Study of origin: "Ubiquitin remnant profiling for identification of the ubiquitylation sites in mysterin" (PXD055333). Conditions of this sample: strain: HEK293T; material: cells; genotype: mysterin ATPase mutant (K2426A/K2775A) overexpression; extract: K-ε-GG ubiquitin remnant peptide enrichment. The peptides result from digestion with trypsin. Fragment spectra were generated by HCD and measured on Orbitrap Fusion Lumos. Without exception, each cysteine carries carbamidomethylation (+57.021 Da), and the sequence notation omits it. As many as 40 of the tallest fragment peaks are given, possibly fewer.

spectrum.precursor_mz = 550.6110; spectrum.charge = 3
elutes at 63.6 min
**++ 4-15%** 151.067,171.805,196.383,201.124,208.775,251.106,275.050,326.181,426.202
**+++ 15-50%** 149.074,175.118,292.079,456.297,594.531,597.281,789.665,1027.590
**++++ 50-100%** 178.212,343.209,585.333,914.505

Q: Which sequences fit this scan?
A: MCSLMLSK[GG]ELPAR
Chance of being right: 99%

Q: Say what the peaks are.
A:
y3: 343.209
y7: 914.505
y5: 585.333
y4: 456.297
y8: 1027.590
y1: 175.118
b2: 292.079
int SL: 201.124
y3-NH3: 326.181

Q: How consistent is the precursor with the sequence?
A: Computed m/z 550.6106, giving +0.8 ppm error.

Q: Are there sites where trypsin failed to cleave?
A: Missed sites: 0.

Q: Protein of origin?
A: Eukaryotic translation initiation factor 4 gamma 2 (EIF4G2, P78344), residues 281 to 293.

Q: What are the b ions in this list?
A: b2.